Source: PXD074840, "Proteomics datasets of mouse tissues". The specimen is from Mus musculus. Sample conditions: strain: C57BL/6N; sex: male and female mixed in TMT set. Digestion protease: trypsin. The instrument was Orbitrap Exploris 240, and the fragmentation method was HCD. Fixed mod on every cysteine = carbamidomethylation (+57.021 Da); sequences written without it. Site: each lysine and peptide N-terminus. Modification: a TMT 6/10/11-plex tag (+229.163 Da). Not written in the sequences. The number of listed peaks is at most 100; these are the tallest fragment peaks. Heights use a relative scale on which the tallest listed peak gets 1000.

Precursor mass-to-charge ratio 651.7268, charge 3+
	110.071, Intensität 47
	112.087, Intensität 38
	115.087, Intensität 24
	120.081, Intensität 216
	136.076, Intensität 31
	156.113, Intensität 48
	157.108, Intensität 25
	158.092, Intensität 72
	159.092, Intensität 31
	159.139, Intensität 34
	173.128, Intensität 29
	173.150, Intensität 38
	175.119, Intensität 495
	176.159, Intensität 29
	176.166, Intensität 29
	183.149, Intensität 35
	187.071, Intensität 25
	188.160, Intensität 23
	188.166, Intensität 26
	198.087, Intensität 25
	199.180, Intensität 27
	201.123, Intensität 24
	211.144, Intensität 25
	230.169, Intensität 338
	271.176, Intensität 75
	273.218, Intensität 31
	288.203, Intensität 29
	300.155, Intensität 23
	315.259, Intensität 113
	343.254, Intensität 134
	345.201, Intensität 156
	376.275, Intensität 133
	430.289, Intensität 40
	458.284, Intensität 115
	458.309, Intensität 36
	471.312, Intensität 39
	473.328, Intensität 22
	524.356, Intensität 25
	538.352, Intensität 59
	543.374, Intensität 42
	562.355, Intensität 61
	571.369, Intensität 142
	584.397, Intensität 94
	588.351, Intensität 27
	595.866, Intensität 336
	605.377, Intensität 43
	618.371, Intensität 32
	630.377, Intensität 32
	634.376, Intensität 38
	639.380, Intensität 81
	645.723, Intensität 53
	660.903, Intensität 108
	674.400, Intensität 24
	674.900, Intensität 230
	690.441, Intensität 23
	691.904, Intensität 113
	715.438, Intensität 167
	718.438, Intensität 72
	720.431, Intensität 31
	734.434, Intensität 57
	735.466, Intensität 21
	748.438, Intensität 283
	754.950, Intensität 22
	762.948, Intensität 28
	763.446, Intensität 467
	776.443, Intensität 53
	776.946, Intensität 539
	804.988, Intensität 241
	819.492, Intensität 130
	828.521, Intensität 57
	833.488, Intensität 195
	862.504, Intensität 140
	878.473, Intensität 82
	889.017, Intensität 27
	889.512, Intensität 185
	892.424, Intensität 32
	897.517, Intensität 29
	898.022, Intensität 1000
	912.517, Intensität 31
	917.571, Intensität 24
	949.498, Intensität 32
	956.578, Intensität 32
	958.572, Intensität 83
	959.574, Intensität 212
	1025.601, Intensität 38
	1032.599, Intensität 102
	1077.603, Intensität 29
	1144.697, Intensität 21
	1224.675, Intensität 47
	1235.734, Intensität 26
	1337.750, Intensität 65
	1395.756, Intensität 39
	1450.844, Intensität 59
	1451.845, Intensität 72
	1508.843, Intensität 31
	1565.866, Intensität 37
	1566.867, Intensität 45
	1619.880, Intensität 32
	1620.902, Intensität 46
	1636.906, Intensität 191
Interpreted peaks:
m/z 112.087: imm R-NH3
m/z 120.081: imm F
m/z 157.108: y(1)-H2O
m/z 158.092: y(1)-NH3
m/z 175.119: y(1)
m/z 230.169: cleaved tag
m/z 271.176: y(2)-NH3
m/z 288.203: y(2)
m/z 345.201: b(1)
m/z 430.289: a(2)
m/z 458.284: b(2)
m/z 458.309: y(4)
m/z 538.352: b(5)(2+)
m/z 543.374: a(3)
m/z 571.369: b(3)
m/z 588.351: y(5)-NH3
m/z 595.866: b(6)(2+)
m/z 605.377: y(5)
m/z 618.371: y(9)(2+)
m/z 630.377: b(7)-H2O(2+)
m/z 639.380: b(7)(2+)
m/z 645.723: prec-H2O(3+)
m/z 674.900: b(8)(2+)
m/z 690.441: a(4)
m/z 691.904: y(10)(2+)
m/z 718.438: b(4)
m/z 748.438: b(9)(2+)
m/z 763.446: y(7)
m/z 776.946: b(10)(2+)
m/z 804.988: y(12)(2+)
m/z 833.488: b(11)(2+)
m/z 878.473: y(8)
m/z 1235.734: y(9)
Assignment: DLLFKDSAFGLLR
Assignment confidence: firm, 99%
Modified residues: only the fixed ones
Chemical formula: C86[13C]8H151N19[15N]2O23
Error: +4.3 ppm
Bond coverage: 12 of 12
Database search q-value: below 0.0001
From protein: Serotransferrin (Tf, Q921I1)
Protein's organism: Mus musculus
Measured neutral mass: 1952.159 Da
Likely interfering peptide: QLLMLQSLE (2+, m/z 652.38): b(2) 471.312, b(3) 584.397, b(4) 715.438, b(5) 828.521, b(6) 956.578